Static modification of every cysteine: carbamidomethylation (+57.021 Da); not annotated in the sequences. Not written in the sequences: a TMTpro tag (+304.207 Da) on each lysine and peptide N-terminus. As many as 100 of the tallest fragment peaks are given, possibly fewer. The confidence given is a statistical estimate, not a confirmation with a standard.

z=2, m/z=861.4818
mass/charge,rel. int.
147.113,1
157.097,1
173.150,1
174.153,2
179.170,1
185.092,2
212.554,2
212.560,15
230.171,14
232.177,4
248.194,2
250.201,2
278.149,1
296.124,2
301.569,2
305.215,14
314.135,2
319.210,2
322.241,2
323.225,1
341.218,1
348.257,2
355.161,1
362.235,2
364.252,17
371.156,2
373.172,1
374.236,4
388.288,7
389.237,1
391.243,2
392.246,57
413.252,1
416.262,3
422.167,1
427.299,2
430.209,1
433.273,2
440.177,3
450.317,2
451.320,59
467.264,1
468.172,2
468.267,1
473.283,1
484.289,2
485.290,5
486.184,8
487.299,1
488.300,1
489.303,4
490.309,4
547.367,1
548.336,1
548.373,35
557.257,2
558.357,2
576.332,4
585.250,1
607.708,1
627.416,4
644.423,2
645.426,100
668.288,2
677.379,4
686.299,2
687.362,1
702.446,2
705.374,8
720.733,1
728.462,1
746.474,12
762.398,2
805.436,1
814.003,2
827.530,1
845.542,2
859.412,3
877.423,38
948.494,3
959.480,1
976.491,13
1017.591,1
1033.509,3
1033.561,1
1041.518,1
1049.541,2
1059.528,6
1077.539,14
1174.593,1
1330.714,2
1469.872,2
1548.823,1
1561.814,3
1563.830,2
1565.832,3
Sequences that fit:
1. SPSEGDVTPPK [high]
Molecular formula: C63[13C]14H126N14[15N]4O25; Theoretical neutral mass: 1720.9493 Da; Precursor error: -0.1 ppm; Explained intensity: 75%; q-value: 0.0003; Residues whose order the peaks leave open: none
Assignments: 157.097 -> int. PS-CO, 185.092 -> int. PS, 296.124 -> int. PSE-H2O, 305.215 -> tag ion, 314.135 -> int. PSE, 364.252 -> a1, 371.156 -> int. PSEG, 373.172 -> int. GDVT, 392.246 -> b1, 451.320 -> y1, 486.184 -> int. PSEGD, 489.303 -> b2, 548.336 -> a3, 548.373 -> y2, 576.332 -> b3, 585.250 -> int. PSEGDV, 627.416 -> y3-H2O, 645.426 -> y3, 677.379 -> a4, 687.362 -> b4-H2O, 705.374 -> b4, 728.462 -> y4-H2O, 746.474 -> y4, 762.398 -> b5, 827.530 -> y5-H2O, 845.542 -> y5, 859.412 -> b6-H2O, 877.423 -> b6, 948.494 -> a7, 976.491 -> b7, 1017.591 -> y7, 1049.541 -> a8, 1059.528 -> b8-H2O, 1077.539 -> b8, 1174.593 -> b9, 1330.714 -> y10

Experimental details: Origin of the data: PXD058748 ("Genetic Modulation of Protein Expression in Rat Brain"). This one is from Rattus norvegicus. Conditions of this sample: material: whole brain. Peptides were generated by digestion with trypsin. Note that the data were acquired on Orbitrap Fusion with HCD fragmentation.